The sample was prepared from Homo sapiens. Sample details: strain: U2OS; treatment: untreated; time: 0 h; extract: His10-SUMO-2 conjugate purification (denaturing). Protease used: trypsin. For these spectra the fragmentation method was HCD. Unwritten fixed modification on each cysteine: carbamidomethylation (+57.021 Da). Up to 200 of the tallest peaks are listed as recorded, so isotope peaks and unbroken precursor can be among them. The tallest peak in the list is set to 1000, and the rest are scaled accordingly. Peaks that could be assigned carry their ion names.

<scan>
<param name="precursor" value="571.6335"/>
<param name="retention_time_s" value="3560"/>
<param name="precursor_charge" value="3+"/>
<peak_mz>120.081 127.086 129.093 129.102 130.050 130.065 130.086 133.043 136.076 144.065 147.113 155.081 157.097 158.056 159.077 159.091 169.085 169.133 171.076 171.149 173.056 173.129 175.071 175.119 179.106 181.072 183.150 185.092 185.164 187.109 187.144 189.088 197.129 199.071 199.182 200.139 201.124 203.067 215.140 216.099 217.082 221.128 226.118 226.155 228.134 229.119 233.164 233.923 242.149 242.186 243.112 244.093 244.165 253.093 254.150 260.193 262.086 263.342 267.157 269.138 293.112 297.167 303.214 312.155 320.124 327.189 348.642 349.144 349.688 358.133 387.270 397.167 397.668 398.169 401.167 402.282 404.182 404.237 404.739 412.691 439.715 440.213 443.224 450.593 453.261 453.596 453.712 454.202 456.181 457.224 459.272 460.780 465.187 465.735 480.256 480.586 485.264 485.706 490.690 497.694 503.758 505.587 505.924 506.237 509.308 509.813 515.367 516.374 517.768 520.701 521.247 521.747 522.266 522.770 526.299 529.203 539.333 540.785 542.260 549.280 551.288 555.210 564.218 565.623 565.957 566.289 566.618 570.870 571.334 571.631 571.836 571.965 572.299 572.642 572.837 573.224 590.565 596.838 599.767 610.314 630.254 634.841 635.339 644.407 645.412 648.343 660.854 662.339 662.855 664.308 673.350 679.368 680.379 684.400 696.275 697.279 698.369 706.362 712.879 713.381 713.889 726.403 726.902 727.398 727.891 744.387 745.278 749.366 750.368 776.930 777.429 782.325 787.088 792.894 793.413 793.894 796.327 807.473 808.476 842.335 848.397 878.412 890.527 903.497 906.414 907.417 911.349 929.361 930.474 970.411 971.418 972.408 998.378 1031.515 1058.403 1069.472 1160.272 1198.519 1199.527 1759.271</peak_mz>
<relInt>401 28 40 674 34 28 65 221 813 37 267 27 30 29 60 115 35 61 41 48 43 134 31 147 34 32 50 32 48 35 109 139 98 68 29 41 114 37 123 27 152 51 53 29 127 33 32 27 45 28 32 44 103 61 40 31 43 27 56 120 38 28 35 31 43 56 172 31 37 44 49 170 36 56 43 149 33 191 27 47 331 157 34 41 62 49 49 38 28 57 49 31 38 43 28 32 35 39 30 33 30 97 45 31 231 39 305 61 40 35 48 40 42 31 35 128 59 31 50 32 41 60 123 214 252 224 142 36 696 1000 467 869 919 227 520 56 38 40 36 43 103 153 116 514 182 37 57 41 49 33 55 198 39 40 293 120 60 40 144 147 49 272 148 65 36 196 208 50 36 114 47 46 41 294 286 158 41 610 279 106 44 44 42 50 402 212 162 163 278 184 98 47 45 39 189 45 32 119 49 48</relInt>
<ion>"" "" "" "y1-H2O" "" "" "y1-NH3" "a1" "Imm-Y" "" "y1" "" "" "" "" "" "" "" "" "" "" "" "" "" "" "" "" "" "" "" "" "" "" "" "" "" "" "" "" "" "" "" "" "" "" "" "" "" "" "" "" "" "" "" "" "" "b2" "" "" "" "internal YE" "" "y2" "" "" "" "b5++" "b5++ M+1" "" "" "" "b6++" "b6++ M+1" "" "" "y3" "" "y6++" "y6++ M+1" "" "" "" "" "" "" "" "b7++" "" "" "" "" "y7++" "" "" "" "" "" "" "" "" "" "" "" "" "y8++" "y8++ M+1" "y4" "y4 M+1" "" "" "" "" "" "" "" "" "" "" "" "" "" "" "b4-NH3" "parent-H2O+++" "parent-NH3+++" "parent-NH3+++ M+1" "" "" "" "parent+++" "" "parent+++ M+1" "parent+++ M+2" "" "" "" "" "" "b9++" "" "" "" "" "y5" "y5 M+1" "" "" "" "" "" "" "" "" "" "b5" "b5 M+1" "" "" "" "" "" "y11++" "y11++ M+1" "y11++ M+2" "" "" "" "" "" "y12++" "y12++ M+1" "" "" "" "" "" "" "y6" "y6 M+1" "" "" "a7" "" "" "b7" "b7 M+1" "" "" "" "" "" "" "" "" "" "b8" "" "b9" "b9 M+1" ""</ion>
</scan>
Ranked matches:
* CTYRDPLYEIVRK | almost certain
Mods: only the fixed ones; Monoisotopic mass: 1711.8716 Da; Bond coverage: 10 of 12; Species: Homo sapiens